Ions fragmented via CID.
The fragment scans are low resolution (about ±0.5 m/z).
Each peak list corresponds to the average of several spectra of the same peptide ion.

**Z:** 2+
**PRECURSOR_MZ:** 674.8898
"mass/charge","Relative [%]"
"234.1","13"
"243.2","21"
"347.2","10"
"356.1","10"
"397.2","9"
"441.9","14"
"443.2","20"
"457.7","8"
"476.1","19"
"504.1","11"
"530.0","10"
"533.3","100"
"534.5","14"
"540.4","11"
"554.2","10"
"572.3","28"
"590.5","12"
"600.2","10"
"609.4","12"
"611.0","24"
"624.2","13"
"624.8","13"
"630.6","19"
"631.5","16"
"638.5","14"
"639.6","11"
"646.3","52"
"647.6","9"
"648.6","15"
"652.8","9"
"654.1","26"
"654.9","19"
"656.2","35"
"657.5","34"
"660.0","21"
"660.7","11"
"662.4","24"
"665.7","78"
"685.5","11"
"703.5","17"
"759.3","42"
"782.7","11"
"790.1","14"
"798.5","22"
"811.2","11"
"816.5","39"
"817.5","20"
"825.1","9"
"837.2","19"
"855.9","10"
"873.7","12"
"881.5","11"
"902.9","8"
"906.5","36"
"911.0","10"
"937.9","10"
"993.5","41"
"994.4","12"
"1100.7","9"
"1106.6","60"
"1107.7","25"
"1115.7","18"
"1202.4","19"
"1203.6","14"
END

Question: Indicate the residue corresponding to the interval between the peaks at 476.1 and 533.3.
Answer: Here the gap is 57.2, a match for glycine (G) with its residue mass of 57.0.

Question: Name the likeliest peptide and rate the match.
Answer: LELSFILGELSK (prob. 0.99)

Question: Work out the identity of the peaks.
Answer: 234.1: y2; 243.2: b2; 347.2: y3; 356.1: b3; 443.2: b4; 476.1: y4; 533.3: y5; 572.3: b5-H2O; 646.3: y6; 665.7: precursor-H2O++; 703.5: b6; 759.3: y7; 798.5: b7-H2O; 816.5: b7; 817.5: b7 iso1; 906.5: y8; 993.5: y9; 994.4: y9 iso1; 1106.6: y10; 1107.7: y10 iso1; 1115.7: b10

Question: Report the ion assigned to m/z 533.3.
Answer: What appears at m/z 533.3 is y5, namely the last 5 residues (GELSK), charge 1+.

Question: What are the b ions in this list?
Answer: b2, b3, b4, b6, b7 and b10.